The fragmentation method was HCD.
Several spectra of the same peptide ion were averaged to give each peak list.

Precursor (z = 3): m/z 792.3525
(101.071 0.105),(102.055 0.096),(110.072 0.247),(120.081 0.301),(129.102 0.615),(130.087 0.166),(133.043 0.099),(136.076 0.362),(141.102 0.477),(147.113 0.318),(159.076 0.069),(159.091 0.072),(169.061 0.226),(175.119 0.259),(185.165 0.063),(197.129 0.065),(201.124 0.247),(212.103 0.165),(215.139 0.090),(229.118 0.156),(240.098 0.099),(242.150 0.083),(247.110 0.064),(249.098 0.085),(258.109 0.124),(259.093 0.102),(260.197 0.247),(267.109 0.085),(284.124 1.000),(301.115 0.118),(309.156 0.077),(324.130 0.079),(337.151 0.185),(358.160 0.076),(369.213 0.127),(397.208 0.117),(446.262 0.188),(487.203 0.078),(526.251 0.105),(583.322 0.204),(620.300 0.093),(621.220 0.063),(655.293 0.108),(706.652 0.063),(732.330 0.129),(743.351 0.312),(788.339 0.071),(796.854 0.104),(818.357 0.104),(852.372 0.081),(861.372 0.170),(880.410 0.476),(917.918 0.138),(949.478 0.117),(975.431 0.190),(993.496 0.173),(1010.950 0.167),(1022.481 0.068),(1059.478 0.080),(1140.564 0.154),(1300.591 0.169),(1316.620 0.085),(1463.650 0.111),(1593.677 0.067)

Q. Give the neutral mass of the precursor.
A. (m/z − 1.00728) × 3 = 2374.036 Da.

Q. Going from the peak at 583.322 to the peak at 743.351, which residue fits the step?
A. Gap of 160.029 observed, consistent with residue mass 160.031 for cysteine (C) with carbamidomethylation.

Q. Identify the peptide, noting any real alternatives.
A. EGAPADLEEYC(cam)FIHC(cam)HGELK
Reliability: very strong, 99%

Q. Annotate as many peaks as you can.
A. {"a1": 102.06, "H immonium": 110.07, "F immonium": 120.08, "y1-H2O": 129.10, "y1-NH3": 130.09, "C(cam) immonium": 133.04, "Y immonium": 136.08, "y1": 147.11, "a2": 159.08, "b2-H2O": 169.06, "int. DL-CO": 201.12, "int. DL": 229.12, "b3-H2O": 240.10, "b3": 258.11, "int. EE": 259.09, "y2": 260.20, "int. PAD": 284.12, "int. HGE": 324.13, "b4-H2O": 337.15, "int. DLE": 358.16, "int. PADL": 397.21, "y4": 446.26, "int. DLEE": 487.20, "int. PADLE": 526.25, "y5": 583.32, "int. PADLEE": 655.29, "y17 3+": 706.65, "y11 2+": 732.33, "y6": 743.35, "y12-NH3 2+": 788.34, "y12 2+": 796.85, "y13-H2O 2+": 852.37, "y13 2+": 861.37, "y7": 880.41, "y14 2+": 917.92, "y15 2+": 975.43, "y8": 993.50, "y16 2+": 1010.95, "y17 2+": 1059.48, "y9": 1140.56, "y10": 1300.59, "y11": 1463.65}